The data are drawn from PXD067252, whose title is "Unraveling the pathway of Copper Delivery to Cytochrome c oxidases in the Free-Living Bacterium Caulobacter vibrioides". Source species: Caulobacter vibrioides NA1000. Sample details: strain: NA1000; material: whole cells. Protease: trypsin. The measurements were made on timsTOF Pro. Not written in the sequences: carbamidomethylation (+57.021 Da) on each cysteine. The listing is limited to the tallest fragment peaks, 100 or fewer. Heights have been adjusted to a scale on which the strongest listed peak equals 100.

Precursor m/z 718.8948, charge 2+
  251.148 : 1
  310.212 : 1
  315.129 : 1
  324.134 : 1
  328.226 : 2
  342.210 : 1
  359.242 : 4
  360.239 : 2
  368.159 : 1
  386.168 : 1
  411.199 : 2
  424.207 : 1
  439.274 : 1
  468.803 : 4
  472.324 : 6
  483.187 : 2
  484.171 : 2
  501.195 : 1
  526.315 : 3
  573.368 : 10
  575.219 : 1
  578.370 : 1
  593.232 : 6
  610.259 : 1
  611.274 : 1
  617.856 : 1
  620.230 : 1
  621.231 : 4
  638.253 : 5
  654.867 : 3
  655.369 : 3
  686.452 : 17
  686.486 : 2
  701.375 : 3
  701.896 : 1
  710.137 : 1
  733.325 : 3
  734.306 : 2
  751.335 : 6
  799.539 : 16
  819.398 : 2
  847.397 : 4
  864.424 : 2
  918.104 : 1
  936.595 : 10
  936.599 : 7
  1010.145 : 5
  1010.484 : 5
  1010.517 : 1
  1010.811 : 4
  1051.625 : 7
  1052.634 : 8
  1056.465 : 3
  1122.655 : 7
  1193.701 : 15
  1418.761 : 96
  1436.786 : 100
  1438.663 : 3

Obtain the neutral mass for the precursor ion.
By the relation M = (m/z − 1.00728) × 2, M is 1435.775 Da.

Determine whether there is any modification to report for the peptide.
No, there is none to report.

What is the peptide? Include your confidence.
QDAADHLLTIIAR
Probability correct: 0.99

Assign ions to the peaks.
315.129,b_3
342.210,y_3-17
359.242,y_3
368.159,b_4-18
386.168,b_4
424.207,b_8-17^2+
468.803,y_8^2+
472.324,y_4
483.187,b_5-18
484.171,b_5-17
501.195,b_5
526.315,y_9^2+
573.368,y_5
610.259,a_6
621.231,b_6-17
638.253,b_6
654.867,y_12^2+
655.369,y_12^2+ 13C
686.452,y_6
733.325,b_7-18
734.306,b_7-17
751.335,b_7
799.539,y_7
847.397,b_8-17
864.424,b_8
936.599,y_8
1051.625,y_9
1052.634,y_9 13C
1122.655,y_10
1193.701,y_11
1436.786,prec

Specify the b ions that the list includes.
b3, b4, b5, b6, b7 and b8.

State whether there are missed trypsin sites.
Count: 0.

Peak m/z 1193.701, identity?
m/z 1193.701 is labelled y_11, which refers to the last 11 residues (AADHLLTIIAR), charge 1+.